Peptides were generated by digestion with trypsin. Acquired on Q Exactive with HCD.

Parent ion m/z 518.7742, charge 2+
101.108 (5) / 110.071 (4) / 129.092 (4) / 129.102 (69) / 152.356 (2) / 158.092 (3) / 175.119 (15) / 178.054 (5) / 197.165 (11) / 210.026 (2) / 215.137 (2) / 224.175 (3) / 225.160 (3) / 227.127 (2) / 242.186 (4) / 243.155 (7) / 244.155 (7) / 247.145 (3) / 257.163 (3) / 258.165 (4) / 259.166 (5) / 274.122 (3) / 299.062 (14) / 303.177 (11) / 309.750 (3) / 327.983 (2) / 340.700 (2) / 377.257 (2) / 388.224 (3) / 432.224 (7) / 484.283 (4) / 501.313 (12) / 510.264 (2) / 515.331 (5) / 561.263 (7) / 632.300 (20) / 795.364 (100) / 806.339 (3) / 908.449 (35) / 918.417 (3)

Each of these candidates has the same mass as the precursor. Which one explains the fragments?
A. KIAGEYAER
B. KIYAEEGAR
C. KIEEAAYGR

KIYAEEGAR (B).

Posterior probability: 0.99
Fragment assignments:
  795.364 y7
  908.449 y8
  632.300 y6
  175.119 y1
  303.177 y3
  561.263 y5
  432.224 y4
  101.108 a1
  242.186 b2
  158.092 y1-17
  388.224 b3-17
  225.160 b2-17
  224.175 b2-18
  510.264 prec-17^2+
  377.257 a3